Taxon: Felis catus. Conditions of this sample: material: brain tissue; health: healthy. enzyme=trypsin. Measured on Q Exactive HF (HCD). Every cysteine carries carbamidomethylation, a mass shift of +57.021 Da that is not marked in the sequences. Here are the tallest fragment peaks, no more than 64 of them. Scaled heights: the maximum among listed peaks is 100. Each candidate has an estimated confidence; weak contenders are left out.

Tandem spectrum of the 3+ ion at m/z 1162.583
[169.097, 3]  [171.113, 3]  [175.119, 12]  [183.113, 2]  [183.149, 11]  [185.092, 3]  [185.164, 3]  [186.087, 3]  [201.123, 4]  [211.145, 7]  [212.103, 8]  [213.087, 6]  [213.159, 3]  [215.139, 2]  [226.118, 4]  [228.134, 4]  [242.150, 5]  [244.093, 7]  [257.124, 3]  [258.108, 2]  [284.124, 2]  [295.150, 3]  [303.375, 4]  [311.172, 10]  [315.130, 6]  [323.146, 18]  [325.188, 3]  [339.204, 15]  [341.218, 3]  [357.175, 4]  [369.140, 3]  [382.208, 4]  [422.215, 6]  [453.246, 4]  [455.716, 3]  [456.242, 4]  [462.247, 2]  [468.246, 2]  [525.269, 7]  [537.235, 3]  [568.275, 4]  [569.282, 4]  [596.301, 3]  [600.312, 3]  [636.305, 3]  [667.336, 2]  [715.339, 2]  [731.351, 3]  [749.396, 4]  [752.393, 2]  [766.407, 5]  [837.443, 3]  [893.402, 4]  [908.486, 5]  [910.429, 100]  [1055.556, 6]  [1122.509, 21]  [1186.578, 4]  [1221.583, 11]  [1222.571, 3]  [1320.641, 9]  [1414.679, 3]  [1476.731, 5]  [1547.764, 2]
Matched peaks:
171.113	internal VA
175.119	y1
183.149	internal PI-28
185.092	internal DP-28
185.164	a2
186.087	internal QG
211.145	internal PI
212.103	internal PN
213.087	internal DP
213.159	b2
228.134	internal AGV
242.150	internal LQ
244.093	internal QD
258.108	internal GEA
311.172	internal PNV
315.130	internal QGE
339.204	internal PIQ
341.218	b3
357.175	internal LQD
382.208	internal PNVA
453.246	internal PNVAA
455.716	y8^2+
456.242	b4
462.247	y4
468.246	internal EPIQ
525.269	internal PIQGE
596.301	internal PIQGEA
600.312	internal PNVAAF
667.336	b6
749.396	b7-17
766.407	b7
837.443	b8
893.402	y8-17
908.486	b9
910.429	y8
1055.556	b10
1122.509	y10
1186.578	b11
1221.583	y11
1320.641	y12
1414.679	b13
1476.731	y14
1547.764	y15
Match: VLQDPNVAAFMVEPIQGEAGVVVPDPGYMMGVR
Reliability: high
Modified residues: none | Formula: C155H245N39O46S3 | Intensity explained: 81% | Source protein: Ornithine aminotransferase (OAT, A0ABI7WPD1) | Location: 218-250 | Precursor neutral mass: 3484.727 Da